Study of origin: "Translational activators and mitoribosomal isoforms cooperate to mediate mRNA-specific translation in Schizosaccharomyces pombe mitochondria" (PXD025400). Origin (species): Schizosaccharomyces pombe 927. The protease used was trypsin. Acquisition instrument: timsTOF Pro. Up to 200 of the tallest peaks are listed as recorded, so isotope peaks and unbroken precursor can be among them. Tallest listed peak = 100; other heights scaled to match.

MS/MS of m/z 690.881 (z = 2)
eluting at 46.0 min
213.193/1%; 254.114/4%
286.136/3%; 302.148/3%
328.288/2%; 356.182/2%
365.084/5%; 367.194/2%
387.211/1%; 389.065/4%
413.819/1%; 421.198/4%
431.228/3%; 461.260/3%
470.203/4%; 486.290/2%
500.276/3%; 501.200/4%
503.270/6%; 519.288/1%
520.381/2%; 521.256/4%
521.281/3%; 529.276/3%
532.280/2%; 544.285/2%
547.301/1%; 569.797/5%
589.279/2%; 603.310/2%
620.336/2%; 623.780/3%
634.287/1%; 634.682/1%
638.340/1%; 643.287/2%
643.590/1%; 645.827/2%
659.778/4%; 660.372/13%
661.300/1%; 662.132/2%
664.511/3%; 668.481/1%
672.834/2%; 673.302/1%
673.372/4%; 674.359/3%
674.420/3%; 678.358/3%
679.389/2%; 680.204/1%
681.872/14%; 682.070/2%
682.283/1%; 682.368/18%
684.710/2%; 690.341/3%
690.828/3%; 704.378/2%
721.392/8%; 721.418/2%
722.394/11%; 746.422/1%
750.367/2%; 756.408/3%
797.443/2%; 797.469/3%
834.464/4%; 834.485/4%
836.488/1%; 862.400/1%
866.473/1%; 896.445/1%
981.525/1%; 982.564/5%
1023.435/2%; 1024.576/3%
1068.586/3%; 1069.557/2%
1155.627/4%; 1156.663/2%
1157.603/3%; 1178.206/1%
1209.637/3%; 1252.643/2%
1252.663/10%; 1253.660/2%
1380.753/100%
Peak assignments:
302.15 y3-NH3+
529.28 b5-H2O+
532.28 int(PSSFI)
569.80 y11-NH3++
603.31 y6-NH3+
620.34 y6+
660.37 b6+
681.87 precursor-H2O++
682.37 precursor-NH3++
721.39 y7+
834.46 y8+
981.53 y9+
1068.59 y10+
1252.66 y12+
1253.66 y12+ iso1
1380.75 precursor+
Candidates: {"KPSSFITVTTSGR": "99%"}
Modified residues: none
Explained intensity: 52%
Backbone bonds with an ion: 6 of 12
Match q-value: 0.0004
From protein: Uncharacterized protein C962.01 (SPCC962.01, O14065)
Protein positions: 506-518
Organism: Schizosaccharomyces pombe
Residues whose order the peaks leave open: P2-S3, V8-R13